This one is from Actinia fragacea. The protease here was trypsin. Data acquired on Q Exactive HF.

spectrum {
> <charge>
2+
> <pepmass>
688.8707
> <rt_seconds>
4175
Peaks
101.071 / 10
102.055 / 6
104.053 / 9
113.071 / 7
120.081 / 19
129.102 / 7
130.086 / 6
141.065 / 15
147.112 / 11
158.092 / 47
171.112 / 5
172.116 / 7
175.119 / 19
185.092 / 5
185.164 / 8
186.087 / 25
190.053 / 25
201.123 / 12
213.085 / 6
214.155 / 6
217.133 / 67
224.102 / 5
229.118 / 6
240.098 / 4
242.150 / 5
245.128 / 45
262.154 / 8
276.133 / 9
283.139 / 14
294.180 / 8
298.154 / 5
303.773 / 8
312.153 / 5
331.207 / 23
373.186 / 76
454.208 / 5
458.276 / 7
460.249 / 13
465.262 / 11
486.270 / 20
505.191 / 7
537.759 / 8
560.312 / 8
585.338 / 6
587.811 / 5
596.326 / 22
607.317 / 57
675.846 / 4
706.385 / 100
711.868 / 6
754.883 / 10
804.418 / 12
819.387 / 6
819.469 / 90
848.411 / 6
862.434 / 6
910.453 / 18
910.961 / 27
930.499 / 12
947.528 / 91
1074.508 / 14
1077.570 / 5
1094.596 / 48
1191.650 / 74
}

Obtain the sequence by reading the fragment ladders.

From precursor m/z 688.8707 and charge 2+, the neutral mass comes to 1375.727 Da.

Here is the y series, read from the C-terminus and starting from water plus a proton (19.018):
y1 175.119: +156.101 = R
y 331.207: +156.088 = a gap consistent with R, or G + V
y 460.249: +129.042 = E
y 607.317: +147.068 = F
y 706.385: +99.068 = V
y 819.469: +113.084 = L/I
y 947.528: +128.059 = Q
y 1094.596: +147.068 = F
y 1191.650: +97.054 = P
Delta (MH+ - last y): 185.08 = a gap consistent with A + N, or G + Q

b ladder (N-terminus first), start = proton (1.007):
b2 186.087: +185.080 = a gap consistent with A + N, or G + Q
b3 283.139: +97.052 = P

Sequence with mass gaps: [185.080 Da]PFQLVFE[156.088 Da]R. Read L as L or I.

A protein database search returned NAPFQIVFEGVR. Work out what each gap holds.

Gap 185.080 -> NA (185.080)
Gap 156.088 -> GV (156.090)
Peptide mass: 1375.725 Da (calculated).

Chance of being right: 0.99
Labelled peaks: 101.071 (imm(Q)), 102.055 (imm(E)), 120.081 (imm(F)), 158.092 (a2), 175.119 (y1), 186.087 (b2), 214.155 (int. QI-CO), 217.133 (int. PF-CO), 242.150 (int. QI), 245.128 (int. PF), 276.133 (int. FQ), 283.139 (b3), 331.207 (y3), 373.186 (int. PFQ), 460.249 (y4), 465.262 (y8-H2O(2+)), 486.270 (int. PFQI), 585.338 (int. PFQIV), 587.811 (y10-NH3(2+)), 596.326 (y10(2+)), 607.317 (y5), 706.385 (y6), 819.469 (y7), 930.499 (y8-NH3), 947.528 (y8), 1077.570 (y9-NH3), 1094.596 (y9), 1191.650 (y10)